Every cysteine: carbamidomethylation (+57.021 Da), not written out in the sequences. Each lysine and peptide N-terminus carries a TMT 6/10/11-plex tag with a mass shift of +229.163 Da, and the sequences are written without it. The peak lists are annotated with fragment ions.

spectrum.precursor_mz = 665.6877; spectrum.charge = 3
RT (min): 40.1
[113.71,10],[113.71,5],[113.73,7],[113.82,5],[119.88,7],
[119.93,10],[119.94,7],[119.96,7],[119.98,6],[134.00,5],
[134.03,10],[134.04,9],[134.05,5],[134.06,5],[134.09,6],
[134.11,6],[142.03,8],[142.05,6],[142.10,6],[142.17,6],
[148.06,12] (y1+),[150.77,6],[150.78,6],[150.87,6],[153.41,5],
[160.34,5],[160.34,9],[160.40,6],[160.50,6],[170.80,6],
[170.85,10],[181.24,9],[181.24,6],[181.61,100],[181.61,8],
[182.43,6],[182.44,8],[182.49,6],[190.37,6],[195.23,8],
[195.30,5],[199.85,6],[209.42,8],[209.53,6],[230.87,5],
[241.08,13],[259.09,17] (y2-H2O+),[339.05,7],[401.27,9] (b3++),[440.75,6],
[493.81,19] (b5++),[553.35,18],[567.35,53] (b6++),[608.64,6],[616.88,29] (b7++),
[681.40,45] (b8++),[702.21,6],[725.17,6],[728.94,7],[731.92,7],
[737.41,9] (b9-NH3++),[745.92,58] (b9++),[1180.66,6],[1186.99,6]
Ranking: {"VKDANFVEEVEEE": "high, 99%"}
Modified residues: only the fixed ones
Calculated monoisotopic mass: 1994.0250 Da
Intensity explained: 34%
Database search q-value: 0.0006
Protein: Ribosome-associated factor Y (yfiA, P0AD51)
Residues: 101-113
Precursor neutral mass: 1994.041 Da
Order not fixed by the main ion series: V1-D3, A4-N5, V10-E12

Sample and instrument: Sample from Escherichia coli. Cleavage enzyme: trypsin. How were the spectra acquired? On Orbitrap Fusion, using HCD.